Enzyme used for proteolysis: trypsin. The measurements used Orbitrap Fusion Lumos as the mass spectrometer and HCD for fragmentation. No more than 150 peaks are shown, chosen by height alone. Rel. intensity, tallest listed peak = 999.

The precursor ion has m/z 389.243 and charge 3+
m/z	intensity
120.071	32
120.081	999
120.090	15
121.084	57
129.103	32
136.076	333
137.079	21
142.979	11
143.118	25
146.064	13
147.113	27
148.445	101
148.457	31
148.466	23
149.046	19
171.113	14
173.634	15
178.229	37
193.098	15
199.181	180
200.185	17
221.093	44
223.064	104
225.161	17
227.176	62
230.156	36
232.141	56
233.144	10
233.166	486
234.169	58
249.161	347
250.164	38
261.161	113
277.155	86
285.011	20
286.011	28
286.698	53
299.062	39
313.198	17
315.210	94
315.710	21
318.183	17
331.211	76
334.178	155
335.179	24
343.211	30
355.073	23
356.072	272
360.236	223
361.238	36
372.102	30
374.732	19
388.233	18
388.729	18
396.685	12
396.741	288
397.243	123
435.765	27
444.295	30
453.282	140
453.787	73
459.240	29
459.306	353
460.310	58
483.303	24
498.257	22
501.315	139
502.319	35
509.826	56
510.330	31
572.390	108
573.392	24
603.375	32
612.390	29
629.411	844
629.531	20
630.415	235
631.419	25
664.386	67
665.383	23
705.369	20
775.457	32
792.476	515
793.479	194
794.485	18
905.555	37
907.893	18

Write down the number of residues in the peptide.
The peptide has 10 residues.

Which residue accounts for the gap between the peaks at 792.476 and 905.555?
The gap equals 113.079 and corresponds to leucine or isoleucine (L/I), which has a residue mass of 113.084.

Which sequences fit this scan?
FLLYGLVGRK
Confidence: confident, 99%
Other candidates: none in contention

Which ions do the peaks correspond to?
ion	m/z
y_1+	147.113
y_3+	360.236
y_4+	459.306
y_4++	230.156
y_5+	572.390
y_5++	286.698
y_6+	629.411
y_6++	315.210
y_7+	792.476
y_7++	396.741
y_8+	905.555
y_8++	453.282
y_9++	509.826
b_2+	261.161
y_1-H2O+	129.103
y_3-NH3+	343.211
y_6-NH3+	612.390
y_9-NH3++	501.315
a_2+	233.166
internal GL-CO	143.118
internal GL	171.113
internal YG-CO	193.098
internal LL-CO	199.181
internal YG	221.093
internal LL	227.176
internal LY-CO	249.161
internal LY	277.155
internal VGR	313.198
internal LYG	334.178
Imm-F	120.081
Imm-Y	136.076
Imm-F isotope	121.084
Imm-Y isotope	137.079
internal LL-CO isotope	200.185
a_2+ isotope	234.169
internal LY-CO isotope	250.164
y_6++ isotope	315.710
internal LYG isotope	335.179
y_3+ isotope	361.238
y_7++ isotope	397.243
y_8++ isotope	453.787
y_4+ isotope	460.310
y_9++ isotope	510.330
y_5+ isotope	573.392
y_6+ isotope	630.415
y_6+ 2nd isotope	631.419
y_7+ isotope	793.479
y_7+ 2nd isotope	794.485

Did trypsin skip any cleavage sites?
1 in total, after R9.

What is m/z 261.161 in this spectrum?
The ion b_2+ accounts for m/z 261.161: the first 2 residues (FL), charge 1+.